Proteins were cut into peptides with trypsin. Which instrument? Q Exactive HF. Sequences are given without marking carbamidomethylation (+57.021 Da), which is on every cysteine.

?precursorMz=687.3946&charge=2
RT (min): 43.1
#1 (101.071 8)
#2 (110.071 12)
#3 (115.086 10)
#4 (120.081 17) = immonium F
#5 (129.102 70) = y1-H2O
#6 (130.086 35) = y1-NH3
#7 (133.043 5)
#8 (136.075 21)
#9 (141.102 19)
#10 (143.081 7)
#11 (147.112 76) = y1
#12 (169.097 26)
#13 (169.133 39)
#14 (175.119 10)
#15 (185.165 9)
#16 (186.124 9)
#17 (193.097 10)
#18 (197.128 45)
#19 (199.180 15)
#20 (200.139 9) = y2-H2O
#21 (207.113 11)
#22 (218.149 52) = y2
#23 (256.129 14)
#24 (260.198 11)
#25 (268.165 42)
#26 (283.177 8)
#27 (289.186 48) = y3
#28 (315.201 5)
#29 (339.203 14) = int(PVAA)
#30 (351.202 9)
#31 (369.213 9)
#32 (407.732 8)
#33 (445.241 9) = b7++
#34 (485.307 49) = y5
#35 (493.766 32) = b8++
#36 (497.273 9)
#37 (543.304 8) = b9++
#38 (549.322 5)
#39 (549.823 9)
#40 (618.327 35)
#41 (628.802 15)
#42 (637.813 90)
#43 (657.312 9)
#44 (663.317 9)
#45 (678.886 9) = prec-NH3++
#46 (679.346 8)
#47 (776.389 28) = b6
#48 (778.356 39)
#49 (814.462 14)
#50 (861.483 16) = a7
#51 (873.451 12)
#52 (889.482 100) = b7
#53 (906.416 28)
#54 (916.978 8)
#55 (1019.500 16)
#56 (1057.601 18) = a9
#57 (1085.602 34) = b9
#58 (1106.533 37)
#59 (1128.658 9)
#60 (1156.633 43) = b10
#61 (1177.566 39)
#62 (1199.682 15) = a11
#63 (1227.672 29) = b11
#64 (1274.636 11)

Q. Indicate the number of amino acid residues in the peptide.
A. 12 amino acid residues.

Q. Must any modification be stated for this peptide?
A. Nope.

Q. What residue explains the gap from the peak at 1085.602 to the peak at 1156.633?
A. The distance between the peaks is 71.031, which fits the residue mass of alanine (A), 71.037.

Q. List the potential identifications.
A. FTREEIIPVAAK
Certainty: 99%
Probably mixed in: VPASLQCPTCLK [z=2] - 197.128 b2 | 260.198 y2 | 268.165 b3 | 618.327 y5 | 778.356 y6 | 906.416 y7 | 1019.500 y8 | 1106.533 y9 | 1177.566 y10